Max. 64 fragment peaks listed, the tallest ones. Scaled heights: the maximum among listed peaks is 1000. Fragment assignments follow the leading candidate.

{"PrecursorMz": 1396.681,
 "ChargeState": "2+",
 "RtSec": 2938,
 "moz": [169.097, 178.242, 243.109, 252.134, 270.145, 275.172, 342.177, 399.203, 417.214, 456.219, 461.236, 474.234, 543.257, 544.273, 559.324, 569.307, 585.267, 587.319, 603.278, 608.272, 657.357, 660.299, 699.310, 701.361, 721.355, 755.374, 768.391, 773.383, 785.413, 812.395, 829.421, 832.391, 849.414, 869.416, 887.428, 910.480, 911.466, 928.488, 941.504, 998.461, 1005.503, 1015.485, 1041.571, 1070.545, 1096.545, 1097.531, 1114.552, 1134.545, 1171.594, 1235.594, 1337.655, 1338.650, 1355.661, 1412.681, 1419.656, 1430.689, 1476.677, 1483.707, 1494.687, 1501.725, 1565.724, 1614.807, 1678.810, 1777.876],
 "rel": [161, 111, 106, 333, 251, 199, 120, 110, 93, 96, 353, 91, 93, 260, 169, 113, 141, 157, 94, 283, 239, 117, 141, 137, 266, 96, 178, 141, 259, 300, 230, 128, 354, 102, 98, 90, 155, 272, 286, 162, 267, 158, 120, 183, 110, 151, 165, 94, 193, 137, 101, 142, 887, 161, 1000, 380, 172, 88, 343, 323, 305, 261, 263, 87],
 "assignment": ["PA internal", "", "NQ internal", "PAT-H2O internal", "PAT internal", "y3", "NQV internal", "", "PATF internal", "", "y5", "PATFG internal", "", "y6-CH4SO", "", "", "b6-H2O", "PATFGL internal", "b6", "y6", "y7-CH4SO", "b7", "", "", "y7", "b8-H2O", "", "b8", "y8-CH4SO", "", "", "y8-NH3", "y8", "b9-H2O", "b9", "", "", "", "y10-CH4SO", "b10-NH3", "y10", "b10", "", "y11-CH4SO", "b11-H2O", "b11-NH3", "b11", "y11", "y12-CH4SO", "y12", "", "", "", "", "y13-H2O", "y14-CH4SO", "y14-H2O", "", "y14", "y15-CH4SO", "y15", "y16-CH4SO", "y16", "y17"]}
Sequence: GEPATFGLNQVIAGW[Oxidation]TEGVQLM[Oxidation]GEGAK
Estimated probability: 75%
Alternative assignments: n/a
Precursor neutral mass: 2791.347 Da

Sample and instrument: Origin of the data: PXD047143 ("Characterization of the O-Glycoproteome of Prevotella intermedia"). Sampled organism(s): Prevotella intermedia ATCC 25611 = DSM 20706. Sample conditions: strain: ATCC 25611. Protein digestion was performed with trypsin. Spectra were acquired by HCD fragmentation; the instrument was Orbitrap Fusion Lumos.